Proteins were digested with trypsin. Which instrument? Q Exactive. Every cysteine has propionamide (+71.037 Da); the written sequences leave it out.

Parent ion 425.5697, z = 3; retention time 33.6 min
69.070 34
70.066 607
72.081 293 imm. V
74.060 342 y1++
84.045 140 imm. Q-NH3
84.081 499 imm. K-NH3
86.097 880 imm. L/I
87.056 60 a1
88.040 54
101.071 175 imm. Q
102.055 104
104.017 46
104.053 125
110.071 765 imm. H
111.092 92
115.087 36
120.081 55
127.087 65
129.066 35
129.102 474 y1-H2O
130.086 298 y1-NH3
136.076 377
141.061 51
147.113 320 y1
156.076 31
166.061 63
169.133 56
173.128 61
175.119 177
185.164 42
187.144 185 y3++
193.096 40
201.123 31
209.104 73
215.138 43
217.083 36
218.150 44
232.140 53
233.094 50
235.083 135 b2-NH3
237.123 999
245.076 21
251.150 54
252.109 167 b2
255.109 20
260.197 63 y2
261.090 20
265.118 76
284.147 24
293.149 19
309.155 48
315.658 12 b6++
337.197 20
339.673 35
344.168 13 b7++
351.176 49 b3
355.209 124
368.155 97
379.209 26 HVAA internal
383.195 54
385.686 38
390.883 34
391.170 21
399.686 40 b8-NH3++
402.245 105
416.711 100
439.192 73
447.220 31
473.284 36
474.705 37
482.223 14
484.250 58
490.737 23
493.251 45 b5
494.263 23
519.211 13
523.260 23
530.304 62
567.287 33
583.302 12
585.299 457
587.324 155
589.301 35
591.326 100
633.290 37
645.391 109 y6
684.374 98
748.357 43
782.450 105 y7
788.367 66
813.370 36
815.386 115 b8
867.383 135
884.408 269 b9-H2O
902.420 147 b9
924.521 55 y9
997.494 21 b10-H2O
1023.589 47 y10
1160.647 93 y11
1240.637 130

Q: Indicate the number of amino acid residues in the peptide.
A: Residues: 12.

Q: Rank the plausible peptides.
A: NHVAAHGQSLLK (0.99)

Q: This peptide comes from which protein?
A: Chromosome alignment-maintaining phosphoprotein 1 (CHAMP1, Q96JM3), residues 755 to 766.

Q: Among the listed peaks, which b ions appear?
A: b2, b3, b5, b6, b7, b8 and b9.